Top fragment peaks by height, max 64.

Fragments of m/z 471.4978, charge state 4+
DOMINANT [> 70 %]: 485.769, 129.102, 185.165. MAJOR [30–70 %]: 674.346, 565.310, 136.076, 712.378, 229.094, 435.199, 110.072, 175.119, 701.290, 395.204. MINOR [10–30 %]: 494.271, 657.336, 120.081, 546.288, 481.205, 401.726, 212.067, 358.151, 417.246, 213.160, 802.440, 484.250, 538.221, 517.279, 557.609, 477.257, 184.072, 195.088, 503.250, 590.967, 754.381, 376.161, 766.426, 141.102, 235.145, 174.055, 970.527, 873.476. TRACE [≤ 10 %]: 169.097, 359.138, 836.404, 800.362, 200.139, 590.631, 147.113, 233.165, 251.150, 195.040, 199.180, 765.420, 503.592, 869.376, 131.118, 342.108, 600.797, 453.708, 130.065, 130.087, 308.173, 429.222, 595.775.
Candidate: IVYGHLDDPAKQEIER
ID confidence: secure, 99%
Not ruled out: none close
Mods: none | Error: +1.9 ppm | Explained intensity: 54% | Cleavages seen: 13 of 15 | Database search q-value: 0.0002 | Species: Felis catus | Precursor neutral mass: 1881.962 Da | Stretches of unproven order: I14-E15
Fragment annotation:
- Imm-H, 110.07
- Imm-Y, 136.08
- internal-PA-CO, 141.10
- internal-PA, 169.10
- y1+, 175.12
- a2+, 185.17
- internal-GH, 195.09
- internal-AK, 200.14
- b2+, 213.16
- internal-HL, 251.15
- internal-GHL, 308.17
- internal-YGH, 358.15
- y6++, 401.73
- y3+, 417.25
- y8-NH3++, 477.26
- internal-HLDD, 481.21
- y12+++, 484.25
- y8++, 485.77
- y13+++, 503.25
- y4+, 546.29
- y14+++, 557.61
- y15+++, 590.63
- y15+++ M+1, 590.97
- y10++, 600.80
- y11++, 657.34
- y5+, 674.35
- y13++, 754.38
- y6+, 802.44
- y7+, 873.48
- y8+, 970.53

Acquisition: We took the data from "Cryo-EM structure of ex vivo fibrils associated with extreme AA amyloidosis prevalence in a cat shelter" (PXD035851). Biological source: Felis catus. AA amyloid fibrils were extracted post-mortem from the kidney of a domestic short hair cat that died of renal failure in a shelter with high AA amyloidosis prevalence. The fibril extract was analysed by cryo-EM for structure and by LC-MS/MS to identify the fibril protein (serum amyloid A). There is a single proteomics run and no comparison groups. Experimental condition: strain: domestic short hair; material: kidney; health: AA amyloidosis with renal failure; setting: animal shelter. The sample was digested using trypsin. MS/MS on Q Exactive, fragmentation by HCD.